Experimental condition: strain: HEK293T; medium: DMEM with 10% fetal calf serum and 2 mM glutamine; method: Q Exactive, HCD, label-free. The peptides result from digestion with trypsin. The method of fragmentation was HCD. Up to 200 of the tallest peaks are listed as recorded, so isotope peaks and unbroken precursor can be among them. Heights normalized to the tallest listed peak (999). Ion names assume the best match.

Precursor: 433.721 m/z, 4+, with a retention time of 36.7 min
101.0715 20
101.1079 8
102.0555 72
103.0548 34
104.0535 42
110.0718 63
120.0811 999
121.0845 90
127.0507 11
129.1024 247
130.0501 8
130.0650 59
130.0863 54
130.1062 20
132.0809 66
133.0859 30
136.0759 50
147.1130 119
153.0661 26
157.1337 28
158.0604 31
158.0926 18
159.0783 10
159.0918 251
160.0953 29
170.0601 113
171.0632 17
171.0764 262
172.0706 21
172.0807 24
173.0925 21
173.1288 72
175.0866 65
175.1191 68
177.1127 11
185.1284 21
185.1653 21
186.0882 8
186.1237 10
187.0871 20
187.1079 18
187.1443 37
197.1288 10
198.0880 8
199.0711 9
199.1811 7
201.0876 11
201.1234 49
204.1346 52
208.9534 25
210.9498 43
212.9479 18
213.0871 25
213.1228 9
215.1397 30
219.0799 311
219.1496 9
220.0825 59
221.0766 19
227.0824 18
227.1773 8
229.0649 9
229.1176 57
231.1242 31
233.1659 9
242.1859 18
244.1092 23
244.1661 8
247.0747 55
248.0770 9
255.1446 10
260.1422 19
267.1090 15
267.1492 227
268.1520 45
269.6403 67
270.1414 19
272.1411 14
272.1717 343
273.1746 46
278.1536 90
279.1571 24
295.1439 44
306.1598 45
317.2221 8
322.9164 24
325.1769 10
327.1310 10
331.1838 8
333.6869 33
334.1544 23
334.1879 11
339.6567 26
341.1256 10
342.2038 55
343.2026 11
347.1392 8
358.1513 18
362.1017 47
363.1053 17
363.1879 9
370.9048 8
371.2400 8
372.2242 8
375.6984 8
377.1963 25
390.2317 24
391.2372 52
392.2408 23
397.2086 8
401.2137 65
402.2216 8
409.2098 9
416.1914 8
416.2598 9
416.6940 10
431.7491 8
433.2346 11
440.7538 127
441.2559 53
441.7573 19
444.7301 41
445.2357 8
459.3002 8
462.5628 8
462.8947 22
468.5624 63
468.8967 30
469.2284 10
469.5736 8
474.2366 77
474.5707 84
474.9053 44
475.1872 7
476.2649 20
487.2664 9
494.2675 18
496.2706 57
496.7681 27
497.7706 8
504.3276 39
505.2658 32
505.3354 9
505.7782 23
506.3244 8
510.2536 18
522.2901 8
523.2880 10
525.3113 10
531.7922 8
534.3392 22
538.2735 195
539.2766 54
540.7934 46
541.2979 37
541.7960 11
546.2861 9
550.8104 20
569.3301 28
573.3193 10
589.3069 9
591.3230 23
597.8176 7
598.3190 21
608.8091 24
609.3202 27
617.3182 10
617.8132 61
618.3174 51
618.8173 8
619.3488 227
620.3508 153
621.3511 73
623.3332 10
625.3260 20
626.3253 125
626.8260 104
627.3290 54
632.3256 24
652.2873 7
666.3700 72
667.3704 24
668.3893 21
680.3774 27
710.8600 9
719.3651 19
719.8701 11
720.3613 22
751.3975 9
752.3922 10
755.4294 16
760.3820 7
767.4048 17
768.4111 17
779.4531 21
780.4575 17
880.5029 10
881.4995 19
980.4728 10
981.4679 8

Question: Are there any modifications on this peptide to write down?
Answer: None.

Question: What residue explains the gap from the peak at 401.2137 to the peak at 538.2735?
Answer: Gap 137.0598: histidine (H), residue mass 137.0589.

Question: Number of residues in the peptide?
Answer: Length: 14 residues.

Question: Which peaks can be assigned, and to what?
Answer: 175.1191 -> y1 +R | 272.1717 -> y2 +P | 401.2137 -> y3 +E | 538.2735 -> y4 +H | 269.6403 -> y4++ | 666.3700 -> y5 +K | 333.6869 -> y5++ | 779.4531 -> y6 +L | 390.2317 -> y6++ | 880.5029 -> y7 +T | 440.7538 -> y7++ | 540.7934 -> y9++ +AE | 597.8176 -> y10++ +N | 626.3253 -> y11++ +G | 719.3651 -> y12++ +W | 295.1439 -> b2 +FF | 652.2873 -> b5 +WGN | 158.0926 -> y1-NH3 | 255.1446 -> y2-NH3 | 325.1769 -> y5-NH3++ | 431.7491 -> y7-H2O++ | 496.2706 -> y8-H2O++ | 531.7922 -> y9-H2O++ | 589.3069 -> y10-NH3++ | 617.3182 -> y11-H2O++ | 617.8132 -> y11-NH3++ | 267.1492 -> a2 | 172.0706 -> internal-GN | 173.0925 -> internal-AE-CO | 186.0882 -> internal-NA | 187.1443 -> internal-TL-CO | 197.1288 -> internal-TL-H2O | 201.0876 -> internal-AE | 215.1397 -> internal-TL | 242.1859 -> internal-LK | 244.1092 -> internal-WG | 267.1090 -> internal-HE | 306.1598 -> internal-FW-CO | 334.1544 -> internal-FW | 358.1513 -> internal-WGN | 101.1079 -> imm K | 102.0555 -> imm E | 110.0718 -> imm H | 120.0811 -> imm F | 159.0918 -> imm W | 121.0845 -> imm F M+1 | 160.0953 -> imm W M+1 | 268.1520 -> a2 M+1 | 270.1414 -> y4++ M+1 | 273.1746 -> y2 M+1 | 334.1879 -> y5++ M+1 | 441.2559 -> y7++ M+1 | 441.7573 -> y7++ M+2 | 496.7681 -> y8-H2O++ M+1 | 539.2766 -> y4 M+1 | 541.2979 -> y9++ M+1 | 541.7960 -> y9++ M+2 | 618.3174 -> y11-NH3++ M+1 | 618.8173 -> y11-NH3++ M+2 | 626.8260 -> y11++ M+1 | 627.3290 -> y11++ M+2 | 667.3704 -> y5 M+1 | 719.8701 -> y12++ M+1 | 780.4575 -> y6 M+1

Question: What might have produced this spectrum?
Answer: FFWGNAETLKHEPR
Est. probability: 0.99